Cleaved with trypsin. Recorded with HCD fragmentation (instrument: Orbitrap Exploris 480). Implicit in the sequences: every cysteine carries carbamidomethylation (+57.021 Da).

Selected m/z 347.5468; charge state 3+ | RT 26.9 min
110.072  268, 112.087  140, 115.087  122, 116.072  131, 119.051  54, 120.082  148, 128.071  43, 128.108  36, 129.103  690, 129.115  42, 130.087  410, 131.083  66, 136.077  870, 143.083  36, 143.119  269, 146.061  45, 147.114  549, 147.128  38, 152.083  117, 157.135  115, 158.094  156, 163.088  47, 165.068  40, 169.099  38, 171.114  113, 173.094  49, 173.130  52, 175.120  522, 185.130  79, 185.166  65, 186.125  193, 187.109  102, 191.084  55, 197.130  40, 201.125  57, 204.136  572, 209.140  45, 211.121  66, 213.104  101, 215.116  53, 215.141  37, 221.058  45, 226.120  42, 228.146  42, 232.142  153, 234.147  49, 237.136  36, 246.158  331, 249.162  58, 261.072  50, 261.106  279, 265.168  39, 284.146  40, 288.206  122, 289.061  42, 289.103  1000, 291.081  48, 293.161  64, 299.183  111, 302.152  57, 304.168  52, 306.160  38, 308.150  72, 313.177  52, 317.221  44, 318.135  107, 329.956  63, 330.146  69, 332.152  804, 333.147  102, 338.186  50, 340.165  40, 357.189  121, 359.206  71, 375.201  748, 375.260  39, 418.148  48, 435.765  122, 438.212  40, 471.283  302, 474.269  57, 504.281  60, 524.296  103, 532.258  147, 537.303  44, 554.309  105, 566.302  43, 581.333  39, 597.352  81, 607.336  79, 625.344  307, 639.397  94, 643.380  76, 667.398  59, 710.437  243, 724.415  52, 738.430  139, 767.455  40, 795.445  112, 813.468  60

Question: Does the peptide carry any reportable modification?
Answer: No modification to report.

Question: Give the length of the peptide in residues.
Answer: Residues: 10.

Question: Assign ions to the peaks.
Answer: 112.087 [imm(R-17)]; 129.103 [y1-18]; 129.115 [imm(R)]; 130.087 [y1-17]; 143.119 [a2]; 147.114 [y1]; 171.114 [b2]; 186.125 [y2-18]; 187.109 [y2-17]; 201.125 [y4-17^2]; 204.136 [y2]; 317.221 [y3]; 435.765 [y8^2]; 471.283 [y9^2]; 643.380 [y6]; 724.415 [b7]

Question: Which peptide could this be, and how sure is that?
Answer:
  VAARPQTIGK (0.99)

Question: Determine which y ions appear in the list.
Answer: y1, y2, y3, y6, y8 and y9.

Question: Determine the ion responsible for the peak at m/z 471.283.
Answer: m/z 471.283: y9^2, the last 9 residues (AARPQTIGK), charge 2+.

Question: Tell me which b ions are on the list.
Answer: b2 and b7.

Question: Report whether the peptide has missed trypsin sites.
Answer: Missed sites: 0.